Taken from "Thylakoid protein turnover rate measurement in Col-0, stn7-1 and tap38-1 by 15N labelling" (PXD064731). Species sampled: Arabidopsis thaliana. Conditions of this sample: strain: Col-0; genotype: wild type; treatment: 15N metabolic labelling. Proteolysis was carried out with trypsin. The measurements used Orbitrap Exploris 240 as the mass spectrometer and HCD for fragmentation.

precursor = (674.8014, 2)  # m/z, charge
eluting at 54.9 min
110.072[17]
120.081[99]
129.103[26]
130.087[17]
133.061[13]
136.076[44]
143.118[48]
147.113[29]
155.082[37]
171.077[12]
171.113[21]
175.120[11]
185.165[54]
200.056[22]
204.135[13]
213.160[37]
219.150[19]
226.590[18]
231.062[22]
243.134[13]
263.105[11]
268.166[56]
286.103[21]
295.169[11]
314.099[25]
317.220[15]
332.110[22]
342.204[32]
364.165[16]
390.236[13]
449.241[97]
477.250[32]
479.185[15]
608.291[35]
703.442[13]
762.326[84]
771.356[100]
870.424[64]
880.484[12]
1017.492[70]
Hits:
1. DN(+0.98)TFVYMC(+57.02)GLK, 0.98
Modifications: deamidation on N2 and carbamidomethylation on C8 | Mass error: +3.2 ppm | Explained intensity: 51% | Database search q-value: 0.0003 | Order not fixed by the main ion series: D1-N2, G9-L10
Identified fragments: 771.356 [y6+], 120.081 [Imm-F], 1017.492 [y8+], 870.424 [y7+], 143.118 [internal-GL-CO], 136.076 [Imm-Y], 608.291 [y5+], 477.250 [y4+], 147.113 [y1+], 129.103 [y1-H2O+], 314.099 [b3-H2O+], 332.110 [b3+], 231.062 [b2+], 171.113 [internal-GL], 130.087 [y1-NH3+], 317.220 [y3+]